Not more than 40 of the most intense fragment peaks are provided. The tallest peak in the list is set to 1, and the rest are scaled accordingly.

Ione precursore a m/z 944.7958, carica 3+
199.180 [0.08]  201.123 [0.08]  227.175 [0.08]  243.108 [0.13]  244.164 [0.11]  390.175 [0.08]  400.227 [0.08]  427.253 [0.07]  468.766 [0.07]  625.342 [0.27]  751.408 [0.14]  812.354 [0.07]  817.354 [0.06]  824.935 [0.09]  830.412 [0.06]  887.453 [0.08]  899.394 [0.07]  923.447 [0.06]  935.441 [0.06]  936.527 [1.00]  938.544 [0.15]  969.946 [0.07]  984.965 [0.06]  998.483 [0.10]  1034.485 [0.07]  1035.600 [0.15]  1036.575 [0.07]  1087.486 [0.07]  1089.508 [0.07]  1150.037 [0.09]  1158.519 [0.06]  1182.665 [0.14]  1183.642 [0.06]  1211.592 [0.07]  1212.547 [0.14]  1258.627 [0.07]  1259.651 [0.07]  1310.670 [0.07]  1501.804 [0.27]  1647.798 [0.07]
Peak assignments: 400.227 y3 +PQR | 625.342 y5 +PQ | 936.527 y8 +PTL | 468.766 y8++ | 1035.600 y9 +V | 1182.665 y10 +F | 812.354 b7 | 1087.486 b9 +FQ | 1158.519 b10 +A | 899.394 b17++ | 817.354 b16-NH3++ | 243.108 GGAG internal
Leading candidate: MQHMGQVFQAGGAGSYFVPTLPQPQR - 90%
Modified residues: none; Molecular formula: C126H190N36O35S2; Theoretical neutral mass: 2831.3636 Da; Mass error: +0.7 ppm; Explained intensity: 47%; Bond coverage: 8 of 25; Taxon: Nasonia vitripennis; Measured neutral mass: 2831.366 Da; Residues the ladder does not order: M1-V7, F8-Q9, G11-Y16, P19-L21, P22-Q23, P24-R26

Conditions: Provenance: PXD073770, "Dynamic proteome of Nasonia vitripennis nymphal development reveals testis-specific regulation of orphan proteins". The specimen is from Nasonia vitripennis. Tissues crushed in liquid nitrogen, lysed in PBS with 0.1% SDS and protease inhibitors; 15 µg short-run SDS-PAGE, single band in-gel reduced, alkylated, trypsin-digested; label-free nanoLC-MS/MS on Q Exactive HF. The digesting enzyme was trypsin. The spectra were recorded on Q Exactive HF.